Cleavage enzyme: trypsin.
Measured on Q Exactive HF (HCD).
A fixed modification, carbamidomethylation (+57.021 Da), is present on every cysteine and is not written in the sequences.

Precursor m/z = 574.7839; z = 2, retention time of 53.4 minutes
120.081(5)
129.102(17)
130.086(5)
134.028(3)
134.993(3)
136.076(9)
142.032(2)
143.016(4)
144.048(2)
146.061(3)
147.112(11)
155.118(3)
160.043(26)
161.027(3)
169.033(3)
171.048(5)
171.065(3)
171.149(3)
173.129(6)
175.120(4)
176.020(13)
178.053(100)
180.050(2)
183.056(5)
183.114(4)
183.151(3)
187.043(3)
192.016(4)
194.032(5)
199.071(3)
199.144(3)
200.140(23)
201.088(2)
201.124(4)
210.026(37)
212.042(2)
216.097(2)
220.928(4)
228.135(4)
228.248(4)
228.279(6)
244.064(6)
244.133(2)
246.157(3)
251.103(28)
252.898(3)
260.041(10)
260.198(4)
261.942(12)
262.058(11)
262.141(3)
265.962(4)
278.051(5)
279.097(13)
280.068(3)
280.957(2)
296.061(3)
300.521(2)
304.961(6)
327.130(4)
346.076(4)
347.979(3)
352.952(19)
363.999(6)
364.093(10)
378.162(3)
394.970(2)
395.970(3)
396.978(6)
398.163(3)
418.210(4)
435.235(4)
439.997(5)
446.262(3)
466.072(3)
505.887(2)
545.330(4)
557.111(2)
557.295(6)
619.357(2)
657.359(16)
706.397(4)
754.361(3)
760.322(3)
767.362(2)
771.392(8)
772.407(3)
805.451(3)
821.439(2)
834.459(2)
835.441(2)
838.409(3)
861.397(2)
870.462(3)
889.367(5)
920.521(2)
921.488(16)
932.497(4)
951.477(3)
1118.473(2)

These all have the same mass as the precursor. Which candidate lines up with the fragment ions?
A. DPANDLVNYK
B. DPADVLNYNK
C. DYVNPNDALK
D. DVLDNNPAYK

C, DYVNPNDALK. Ion matches (b and y): 2 for A, 1 for B, 9 for C and 1 for D.

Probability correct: 0.99
What each peak is: 129.102: y(1)-H2O, 130.086: y(1)-NH3, 136.076: imm Y, 147.112: y(1), 251.103: a(2), 260.198: y(2), 279.097: b(2), 378.162: b(3), 446.262: y(4), 657.359: y(6), 754.361: y(7)-NH3, 771.392: y(7), 870.462: y(8), 889.367: b(8)